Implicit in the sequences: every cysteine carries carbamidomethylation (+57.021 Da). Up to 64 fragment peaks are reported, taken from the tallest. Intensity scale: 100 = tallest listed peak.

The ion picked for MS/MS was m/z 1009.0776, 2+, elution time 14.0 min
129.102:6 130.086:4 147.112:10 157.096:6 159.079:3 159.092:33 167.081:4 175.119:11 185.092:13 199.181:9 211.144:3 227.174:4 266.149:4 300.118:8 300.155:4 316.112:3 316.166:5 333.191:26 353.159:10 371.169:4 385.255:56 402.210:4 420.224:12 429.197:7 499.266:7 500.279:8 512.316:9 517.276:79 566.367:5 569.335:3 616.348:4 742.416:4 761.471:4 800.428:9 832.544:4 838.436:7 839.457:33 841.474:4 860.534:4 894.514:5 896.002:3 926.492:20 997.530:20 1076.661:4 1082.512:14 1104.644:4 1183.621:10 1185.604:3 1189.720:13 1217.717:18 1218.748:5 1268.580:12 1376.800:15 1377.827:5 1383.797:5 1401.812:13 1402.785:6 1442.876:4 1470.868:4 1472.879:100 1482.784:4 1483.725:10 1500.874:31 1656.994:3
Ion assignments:
- y1-H2O, 129.102
- y1-NH3, 130.086
- y1, 147.112
- imm W, 159.092
- a2, 199.181
- b2, 227.174
- internal LGE, 300.155
- internal GEE, 316.112
- y2-NH3, 316.166
- y2, 333.191
- internal PSW-H2O, 353.159
- internal PSW, 371.169
- y3-H2O, 402.210
- y3, 420.224
- internal LGEE, 429.197
- y4-H2O, 499.266
- y4, 517.276
- y5, 616.348
- y7, 800.428
- b8, 894.514
- y16++, 896.002
- b10, 1104.644
- a11, 1189.720
- b11, 1217.717
- y12, 1376.800
- b13-H2O, 1383.797
- b13, 1401.812
- a14, 1472.879
- b14, 1500.874
Top hit: LLGEEVPRPILPSVPSWK - 0.99
Formula: C95H153N23O25
Calculated mass: 2016.1408 Da
Precursor mass error: -0.1 ppm
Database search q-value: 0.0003
Observed mass: 2016.141 Da
Likely co-fragmented peptide: LRLEGPGDEDADGAGSPSDWASPLEDPLR, 3+, precursor 1008.14. Ions: y1 175.119, y3 385.255, y4 500.279, b4 512.316, b5 569.335, b8 838.436, y7 839.457, y8 926.492, y9 997.530, b10 1082.512, b12 1268.580

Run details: The proteins underwent trypsin digestion. The experiment used Orbitrap Fusion Lumos as its mass spectrometer.